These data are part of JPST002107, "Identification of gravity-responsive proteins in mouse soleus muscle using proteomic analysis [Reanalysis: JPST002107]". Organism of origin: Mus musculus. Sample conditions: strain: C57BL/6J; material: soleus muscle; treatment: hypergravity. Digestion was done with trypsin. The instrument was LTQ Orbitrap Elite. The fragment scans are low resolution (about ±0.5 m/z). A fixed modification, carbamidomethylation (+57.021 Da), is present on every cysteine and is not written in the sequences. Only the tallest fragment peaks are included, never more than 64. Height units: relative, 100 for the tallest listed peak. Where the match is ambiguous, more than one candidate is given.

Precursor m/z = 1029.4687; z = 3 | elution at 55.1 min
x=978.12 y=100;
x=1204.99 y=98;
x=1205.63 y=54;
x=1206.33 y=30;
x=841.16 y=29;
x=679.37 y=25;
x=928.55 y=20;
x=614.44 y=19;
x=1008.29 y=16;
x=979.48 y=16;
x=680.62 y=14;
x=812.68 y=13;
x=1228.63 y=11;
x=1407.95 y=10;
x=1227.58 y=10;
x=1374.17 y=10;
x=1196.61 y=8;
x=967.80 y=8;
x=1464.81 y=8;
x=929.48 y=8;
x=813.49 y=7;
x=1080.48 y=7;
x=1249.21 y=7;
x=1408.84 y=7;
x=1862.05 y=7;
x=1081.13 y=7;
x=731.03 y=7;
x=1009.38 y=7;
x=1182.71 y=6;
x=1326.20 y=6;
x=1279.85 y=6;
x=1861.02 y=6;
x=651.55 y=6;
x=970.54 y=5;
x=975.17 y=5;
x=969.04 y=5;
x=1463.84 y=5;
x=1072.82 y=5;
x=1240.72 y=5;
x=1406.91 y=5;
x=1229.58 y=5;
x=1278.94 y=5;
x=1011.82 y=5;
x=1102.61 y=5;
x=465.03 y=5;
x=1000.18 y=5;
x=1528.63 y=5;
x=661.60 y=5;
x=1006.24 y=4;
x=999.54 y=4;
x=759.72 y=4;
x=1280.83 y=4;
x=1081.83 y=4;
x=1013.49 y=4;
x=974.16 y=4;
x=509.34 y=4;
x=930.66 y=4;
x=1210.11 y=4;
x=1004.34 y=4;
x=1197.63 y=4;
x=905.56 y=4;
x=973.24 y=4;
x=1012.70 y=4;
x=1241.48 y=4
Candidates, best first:
1. GLP[Oxidation]GPP[Oxidation]GAP[Oxidation]GPQGFQGPP[Oxidation]GEP[Oxidation]GEP[Oxidation]GGSGPMGPR (35%)
2. none of these (65%)
Precursor neutral mass: 3085.384 Da
Peak annotations: 978.12 b21-H2O 2+ | 1204.99 y25 2+ | 841.16 y18 2+ | 679.37 b8 | 928.55 y10 | 614.44 y6 | 812.68 y17 2+ | 1407.95 b31 2+ | 1227.58 y13 | 929.48 y10 isotope | 1463.84 b16 | 1406.91 b15